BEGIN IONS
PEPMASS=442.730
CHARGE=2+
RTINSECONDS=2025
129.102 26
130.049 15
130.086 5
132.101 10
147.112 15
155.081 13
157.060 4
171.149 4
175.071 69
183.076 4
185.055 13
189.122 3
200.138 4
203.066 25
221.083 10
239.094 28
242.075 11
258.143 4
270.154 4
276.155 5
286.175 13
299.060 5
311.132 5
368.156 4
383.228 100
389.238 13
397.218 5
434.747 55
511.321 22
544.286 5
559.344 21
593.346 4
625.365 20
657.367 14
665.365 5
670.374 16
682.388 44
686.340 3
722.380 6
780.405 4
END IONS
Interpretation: DSGNKPPGL, very likely, 90%
Mods: none
Molecular formula: C37H61N11O14
Monoisotopic mass: 883.4399 Da
Explained intensity: 56%
Cleavages seen: 7 of 8
From protein: Glutathione S-transferase kappa 1 (GSTK1, Q9Y2Q3)
Residues: 50-58
Protein's organism: Homo sapiens
Neutral mass: 883.445 Da
Order not shown by the fragments: D1-S2
Fragment ions: 132.10 (y1), 189.12 (y2), 286.18 (y3), 383.23 (y4), 511.32 (y5), 625.37 (y6), 682.39 (y7), 203.07 (b2), 665.37 (y7-NH3), 185.06 (b2-H2O), 242.08 (b3-H2O), 175.07 (a2), 155.08 (internal-PG), 397.22 (internal-GNKP)

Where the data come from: This one is from Homo sapiens. MS/MS fragmentation: HCD.